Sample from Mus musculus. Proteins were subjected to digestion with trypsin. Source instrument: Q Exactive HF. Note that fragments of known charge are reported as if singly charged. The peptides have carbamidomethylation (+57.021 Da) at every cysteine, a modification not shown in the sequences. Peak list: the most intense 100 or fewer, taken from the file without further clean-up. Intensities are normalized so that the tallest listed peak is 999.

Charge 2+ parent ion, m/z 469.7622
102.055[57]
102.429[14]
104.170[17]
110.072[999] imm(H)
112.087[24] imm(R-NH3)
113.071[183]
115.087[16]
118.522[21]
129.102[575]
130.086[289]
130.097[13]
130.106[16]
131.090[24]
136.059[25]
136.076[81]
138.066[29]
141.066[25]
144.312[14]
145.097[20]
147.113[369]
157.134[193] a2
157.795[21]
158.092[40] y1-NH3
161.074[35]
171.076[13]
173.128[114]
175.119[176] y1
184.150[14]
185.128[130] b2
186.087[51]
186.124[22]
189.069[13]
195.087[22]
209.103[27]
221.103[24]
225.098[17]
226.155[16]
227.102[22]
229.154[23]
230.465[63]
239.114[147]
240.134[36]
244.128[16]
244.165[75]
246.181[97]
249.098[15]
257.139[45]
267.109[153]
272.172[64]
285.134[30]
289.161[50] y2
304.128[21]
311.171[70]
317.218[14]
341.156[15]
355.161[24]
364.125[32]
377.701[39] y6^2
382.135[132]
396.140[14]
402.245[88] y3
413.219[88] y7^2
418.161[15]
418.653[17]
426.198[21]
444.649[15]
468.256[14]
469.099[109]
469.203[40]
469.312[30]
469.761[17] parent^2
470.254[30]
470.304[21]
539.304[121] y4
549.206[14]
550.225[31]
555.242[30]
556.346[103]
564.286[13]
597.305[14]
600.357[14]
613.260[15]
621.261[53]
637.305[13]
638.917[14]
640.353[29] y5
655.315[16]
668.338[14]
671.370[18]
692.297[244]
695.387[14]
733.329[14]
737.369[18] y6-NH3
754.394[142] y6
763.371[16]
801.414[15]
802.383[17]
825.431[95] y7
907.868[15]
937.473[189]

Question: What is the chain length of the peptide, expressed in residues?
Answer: 8 amino acid residues.

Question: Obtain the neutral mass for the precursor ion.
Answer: Subtract 1.00728 from the m/z and multiply the result by 2: 937.510 Da.

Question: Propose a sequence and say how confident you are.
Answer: IANTHLNR
Probability correct: 0.99
Could also be: nothing close